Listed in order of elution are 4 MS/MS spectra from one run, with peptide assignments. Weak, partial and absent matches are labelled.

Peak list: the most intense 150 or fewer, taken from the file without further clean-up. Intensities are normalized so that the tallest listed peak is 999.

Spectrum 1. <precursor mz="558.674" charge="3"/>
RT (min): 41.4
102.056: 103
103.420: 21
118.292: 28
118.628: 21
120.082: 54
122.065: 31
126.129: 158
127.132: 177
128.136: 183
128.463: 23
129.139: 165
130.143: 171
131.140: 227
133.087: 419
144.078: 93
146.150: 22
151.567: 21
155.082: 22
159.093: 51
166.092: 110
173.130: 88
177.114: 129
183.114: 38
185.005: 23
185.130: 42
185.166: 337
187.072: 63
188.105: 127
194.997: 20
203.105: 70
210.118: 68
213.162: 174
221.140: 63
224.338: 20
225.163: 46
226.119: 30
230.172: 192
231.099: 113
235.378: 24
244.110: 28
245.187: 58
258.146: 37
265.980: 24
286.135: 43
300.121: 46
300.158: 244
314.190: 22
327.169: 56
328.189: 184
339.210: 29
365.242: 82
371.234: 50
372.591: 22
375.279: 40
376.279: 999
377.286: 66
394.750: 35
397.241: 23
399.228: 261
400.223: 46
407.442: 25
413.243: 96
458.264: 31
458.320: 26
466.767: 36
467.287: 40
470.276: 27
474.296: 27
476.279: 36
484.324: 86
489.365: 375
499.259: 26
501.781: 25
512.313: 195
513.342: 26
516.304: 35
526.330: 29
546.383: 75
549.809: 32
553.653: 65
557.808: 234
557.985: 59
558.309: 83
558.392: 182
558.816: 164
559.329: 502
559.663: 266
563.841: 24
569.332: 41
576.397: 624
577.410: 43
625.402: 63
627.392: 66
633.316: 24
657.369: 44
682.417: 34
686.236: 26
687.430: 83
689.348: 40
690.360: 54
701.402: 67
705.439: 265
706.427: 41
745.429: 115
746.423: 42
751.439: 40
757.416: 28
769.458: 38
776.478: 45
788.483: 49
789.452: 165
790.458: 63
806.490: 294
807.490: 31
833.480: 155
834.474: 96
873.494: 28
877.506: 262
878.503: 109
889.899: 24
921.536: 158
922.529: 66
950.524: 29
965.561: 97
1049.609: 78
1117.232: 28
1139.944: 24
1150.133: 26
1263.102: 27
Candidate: VLDAIIGSVTESLK[TMT6plex]
How sure: 0.99
Mods: a TMT 6/10/11-plex tag on K14 | Molecular formula: C72[13C]4H133N16[15N]O24 | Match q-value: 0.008 | Neutral mass: 1673.000 Da
Assignments: 102.056 [Imm-E] | 126.129 [reporter] | 127.132 [reporter] | 128.136 [reporter] | 129.139 [reporter] | 130.143 [reporter] | 131.140 [reporter] | 185.130 [internal-AI] | 185.166 [a2] | 187.072 [internal-DA] | 203.105 [internal-TE-CO] | 213.162 [b2] | 230.172 [whole tag] | 231.099 [internal-TE] | 245.187 [y2++] | 258.146 [internal-IGS] | 300.158 [internal-LDA] | 328.189 [b3] | 371.234 [a4] | 376.279 [y1] | 377.286 [y1 M+1] | 399.228 [b4] | 413.243 [internal-LDAI] | 489.365 [y2] | 512.313 [b5] | 516.304 [y8-H2O++] | 576.397 [y3] | 625.402 [b6] | 682.417 [b7] | 687.430 [y4-H2O] | 705.439 [y4] | 751.439 [b8-H2O] | 769.458 [b8] | 788.483 [y5-H2O] | 806.490 [y5] | 807.490 [y5 M+1] | 1049.609 [y8]

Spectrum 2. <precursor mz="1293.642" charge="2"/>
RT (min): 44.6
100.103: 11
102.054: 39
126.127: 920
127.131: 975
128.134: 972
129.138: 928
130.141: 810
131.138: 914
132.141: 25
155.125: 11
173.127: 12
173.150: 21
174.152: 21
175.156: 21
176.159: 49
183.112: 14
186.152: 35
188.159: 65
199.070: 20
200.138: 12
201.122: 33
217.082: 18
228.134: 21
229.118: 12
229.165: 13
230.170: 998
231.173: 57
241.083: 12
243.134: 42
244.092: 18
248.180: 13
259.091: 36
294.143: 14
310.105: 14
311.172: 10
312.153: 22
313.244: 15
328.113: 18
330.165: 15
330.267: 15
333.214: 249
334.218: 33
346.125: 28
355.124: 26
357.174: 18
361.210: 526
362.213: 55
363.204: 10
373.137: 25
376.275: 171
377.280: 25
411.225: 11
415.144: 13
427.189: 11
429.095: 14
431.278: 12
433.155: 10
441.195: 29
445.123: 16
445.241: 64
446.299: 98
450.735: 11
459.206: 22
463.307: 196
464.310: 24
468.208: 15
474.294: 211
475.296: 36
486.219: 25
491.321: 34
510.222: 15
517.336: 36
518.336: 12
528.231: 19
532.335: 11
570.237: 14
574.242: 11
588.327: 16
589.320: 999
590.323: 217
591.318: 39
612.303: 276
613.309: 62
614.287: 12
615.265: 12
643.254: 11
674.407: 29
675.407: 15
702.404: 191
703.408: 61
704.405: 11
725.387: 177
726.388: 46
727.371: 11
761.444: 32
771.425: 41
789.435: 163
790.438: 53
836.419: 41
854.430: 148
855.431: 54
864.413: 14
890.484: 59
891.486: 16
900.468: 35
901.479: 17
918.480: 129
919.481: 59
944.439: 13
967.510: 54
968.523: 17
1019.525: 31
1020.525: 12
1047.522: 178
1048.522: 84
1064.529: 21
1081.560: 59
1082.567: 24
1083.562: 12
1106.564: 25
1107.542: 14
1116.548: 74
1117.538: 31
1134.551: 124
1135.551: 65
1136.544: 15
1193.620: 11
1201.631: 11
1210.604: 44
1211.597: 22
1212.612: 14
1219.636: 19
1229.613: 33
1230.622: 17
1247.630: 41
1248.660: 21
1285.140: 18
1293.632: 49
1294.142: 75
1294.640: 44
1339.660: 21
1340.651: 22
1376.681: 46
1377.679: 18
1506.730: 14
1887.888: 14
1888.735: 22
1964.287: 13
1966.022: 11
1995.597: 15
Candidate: [+229.1629]-MIDLSEESLEENIEIC[+45.9877]SK[+229.1629]
How sure: 0.90
Neutral mass: 2585.269 Da
Assignments: 102.054 [Imm-E] | 126.127 [reporter] | 127.131 [reporter] | 128.134 [reporter] | 129.138 [reporter] | 130.141 [reporter] | 131.138 [reporter] | 132.141 [reporter M+1] | 173.127 [internal-LS-CO] | 183.112 [internal-LS-H2O] | 199.070 [internal-SE-H2O] | 200.138 [internal-NI-CO] | 201.122 [internal-LS] | 217.082 [internal-SE] | 228.134 [internal-NI] | 229.118 [internal-ID] | 230.170 [whole tag] | 231.173 [whole tag M+1] | 241.083 [internal-EE-H2O] | 243.134 [internal-LE] | 244.092 [internal-EN] | 259.091 [internal-EE] | 312.153 [internal-LSE-H2O] | 328.113 [internal-SEE-H2O] | 330.165 [internal-LSE] | 333.214 [a1] | 334.218 [a1 M+1] | 346.125 [internal-SEE] | 355.124 [internal-EEN-H2O] | 357.174 [internal-ENI] | 361.210 [b1] | 362.213 [b1 M+1] | 373.137 [internal-EEN] | 376.275 [y1] | 377.280 [y1 M+1] | 433.155 [internal-SEES] | 446.299 [a2] | 459.206 [internal-LSEE] | 463.307 [y2] | 464.310 [y2 M+1] | 474.294 [b2] | 475.296 [b2 M+1] | 486.219 [internal-LEEN] | 589.320 [b3] | 590.323 [b3 M+1] | 612.303 [y3] | 613.309 [y3 M+1] | 674.407 [a4] | 675.407 [a4 M+1] | 702.404 [b4] | 703.408 [b4 M+1] | 725.387 [y4] | 726.388 [y4 M+1] | 761.444 [a5] | 771.425 [b5-H2O] | 789.435 [b5] | 790.438 [b5 M+1] | 836.419 [y5-H2O] | 854.430 [y5] | 855.431 [y5 M+1] | 890.484 [a6] | 891.486 [a6 M+1] | 900.468 [b6-H2O] | 901.479 [b6-H2O M+1] | 918.480 [b6] | 919.481 [b6 M+1] | 967.510 [y6] | 1019.525 [a7] | 1020.525 [a7 M+1] | 1047.522 [b7] | 1048.522 [b7 M+1] | 1064.529 [y7-NH3] | 1081.560 [y7] | 1082.567 [y7 M+1] | 1083.562 [y7 M+2] | 1106.564 [a8] | 1116.548 [b8-H2O] | 1134.551 [b8] | 1135.551 [b8 M+1] | 1136.544 [b8 M+2] | 1210.604 [y8] | 1211.597 [y8 M+1] | 1219.636 [a9] | 1247.630 [b9] | 1293.632 [prec++] | 1294.142 [prec++ M+1] | 1294.640 [prec++ M+2] | 1376.681 [b10] | 1377.679 [b10 M+1]

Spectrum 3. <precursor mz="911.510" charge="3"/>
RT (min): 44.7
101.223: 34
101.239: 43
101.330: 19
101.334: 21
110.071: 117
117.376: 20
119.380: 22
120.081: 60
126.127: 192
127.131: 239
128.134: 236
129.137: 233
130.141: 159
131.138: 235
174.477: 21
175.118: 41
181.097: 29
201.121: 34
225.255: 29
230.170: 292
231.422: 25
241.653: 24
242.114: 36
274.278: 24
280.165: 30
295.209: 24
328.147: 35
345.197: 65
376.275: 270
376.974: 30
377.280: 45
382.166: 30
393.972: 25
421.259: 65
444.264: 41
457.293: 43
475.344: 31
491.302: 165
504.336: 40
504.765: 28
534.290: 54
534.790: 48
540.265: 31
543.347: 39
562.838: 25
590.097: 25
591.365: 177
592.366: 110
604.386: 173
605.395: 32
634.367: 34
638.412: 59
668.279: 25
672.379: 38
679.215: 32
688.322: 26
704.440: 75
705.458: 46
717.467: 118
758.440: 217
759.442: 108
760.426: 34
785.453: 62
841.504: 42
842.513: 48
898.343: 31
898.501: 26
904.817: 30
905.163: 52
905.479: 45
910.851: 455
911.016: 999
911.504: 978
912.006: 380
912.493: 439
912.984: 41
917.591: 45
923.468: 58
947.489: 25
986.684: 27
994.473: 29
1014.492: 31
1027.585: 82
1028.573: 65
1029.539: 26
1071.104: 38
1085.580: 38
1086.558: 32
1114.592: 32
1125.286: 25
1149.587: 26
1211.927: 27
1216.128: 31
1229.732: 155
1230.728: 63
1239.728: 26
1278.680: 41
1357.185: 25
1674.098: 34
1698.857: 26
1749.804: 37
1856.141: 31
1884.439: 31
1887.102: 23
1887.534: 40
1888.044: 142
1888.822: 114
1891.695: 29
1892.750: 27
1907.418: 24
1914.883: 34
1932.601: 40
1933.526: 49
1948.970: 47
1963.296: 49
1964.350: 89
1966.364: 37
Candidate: [TMT6plex]-VGAGPFPTELFEEVGEHLSQK[TMT6plex] picked at isotope +3
How sure: 0.90
Mods: a TMT 6/10/11-plex tag on the N-terminus and a TMT 6/10/11-plex tag on K21 | Molecular formula: C119[13C]8H195N27[15N]2O37 | Neutral mass: 2731.508 Da (M+3 peak)
Assignments: 110.071 [Imm-H] | 120.081 [Imm-F] | 126.127 [reporter] | 127.131 [reporter] | 128.134 [reporter] | 129.137 [reporter] | 130.141 [reporter] | 131.138 [reporter] | 230.170 [whole tag] | 328.147 [internal-PTE] | 376.275 [y1] | 377.280 [y1 M+1] | 421.259 [y5++] | 457.293 [b3] | 504.336 [y2] | 591.365 [y3] | 592.366 [y3 M+1] | 704.440 [y4] | 758.440 [b6] | 759.442 [b6 M+1] | 841.504 [y5] | 842.513 [y5 M+1] | 904.817 [prec-NH3+++] | 1027.585 [y7] | 1085.580 [b9]

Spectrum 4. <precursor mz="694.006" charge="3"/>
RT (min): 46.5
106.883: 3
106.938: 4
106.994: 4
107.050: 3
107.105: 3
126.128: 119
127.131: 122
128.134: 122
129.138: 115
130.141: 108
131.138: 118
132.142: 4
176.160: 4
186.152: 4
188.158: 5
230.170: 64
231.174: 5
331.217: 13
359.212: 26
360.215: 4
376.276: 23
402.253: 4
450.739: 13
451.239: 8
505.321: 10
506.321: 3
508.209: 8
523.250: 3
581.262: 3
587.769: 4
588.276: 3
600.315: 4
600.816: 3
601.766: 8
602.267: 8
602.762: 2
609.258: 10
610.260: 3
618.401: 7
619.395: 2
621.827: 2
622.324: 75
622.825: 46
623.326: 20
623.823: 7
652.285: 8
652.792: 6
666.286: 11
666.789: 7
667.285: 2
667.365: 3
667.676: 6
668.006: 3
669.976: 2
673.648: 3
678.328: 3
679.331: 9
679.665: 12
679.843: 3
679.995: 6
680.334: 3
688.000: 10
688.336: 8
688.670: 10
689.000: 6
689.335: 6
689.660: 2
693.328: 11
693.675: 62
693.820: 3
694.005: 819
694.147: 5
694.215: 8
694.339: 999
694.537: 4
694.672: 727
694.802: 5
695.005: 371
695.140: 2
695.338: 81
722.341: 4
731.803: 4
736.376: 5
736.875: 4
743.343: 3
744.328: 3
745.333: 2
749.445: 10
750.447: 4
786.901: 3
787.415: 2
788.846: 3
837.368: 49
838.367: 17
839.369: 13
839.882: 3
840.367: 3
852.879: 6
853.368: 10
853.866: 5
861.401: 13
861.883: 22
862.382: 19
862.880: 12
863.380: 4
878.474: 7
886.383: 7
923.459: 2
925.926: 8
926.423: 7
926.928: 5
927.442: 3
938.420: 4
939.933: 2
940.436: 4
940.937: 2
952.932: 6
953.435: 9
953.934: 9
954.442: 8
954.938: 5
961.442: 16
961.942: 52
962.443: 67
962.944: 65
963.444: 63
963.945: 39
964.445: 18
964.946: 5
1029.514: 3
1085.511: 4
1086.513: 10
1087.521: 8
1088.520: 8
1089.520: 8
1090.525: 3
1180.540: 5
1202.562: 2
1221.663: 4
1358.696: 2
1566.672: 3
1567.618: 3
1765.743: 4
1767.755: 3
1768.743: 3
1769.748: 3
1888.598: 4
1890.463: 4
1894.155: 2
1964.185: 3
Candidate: [TMT6plex]-EC[Methylthio]TLDTLEEMLEK[TMT6plex] + a sodium ion in place of a proton (+21.982 Da) (site open)
How sure: 0.40
Competing matches: something unlisted [0.60]
Neutral mass: 2078.996 Da
Assignments: 126.128 [reporter] | 127.131 [reporter] | 128.134 [reporter] | 129.138 [reporter] | 130.141 [reporter] | 131.138 [reporter] | 132.142 [reporter M+1] | 230.170 [whole tag] | 231.174 [whole tag M+1] | 331.217 [a1] | 359.212 [b1] | 360.215 [b1 M+1] | 376.276 [y1] | 450.739 [y5++] | 451.239 [y5++ M+1] | 505.321 [y2] | 506.321 [y2 M+1] | 508.209 [b2] | 581.262 [a3] | 609.258 [b3] | 610.260 [b3 M+1] | 618.401 [y3] | 622.324 [y8++] | 622.825 [y8++ M+1] | 623.326 [y8++ M+2] | 623.823 [y8++ M+3] | 679.843 [y9++] | 688.000 [prec-H2O+++] | 688.336 [prec-H2O+++ M+1] | 688.670 [prec-H2O+++ M+2] | 689.000 [prec-H2O+++ M+3] | 694.005 [prec+++] | 694.339 [prec+++ M+1] | 694.672 [prec+++ M+2] | 695.005 [prec+++ M+3] | 722.341 [b4] | 736.376 [y10++] | 736.875 [y10++ M+1] | 749.445 [y4] | 750.447 [y4 M+1] | 786.901 [y11++] | 837.368 [b5] | 838.367 [b5 M+1] | 839.369 [b5 M+2] | 840.367 [b5 M+3] | 852.879 [y12-NH3++] | 861.401 [y12++] | 938.420 [b6] | 1029.514 [y6] | 1180.540 [b8]

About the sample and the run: Proteins were proteolysed with trypsin. Fragmentation = HCD.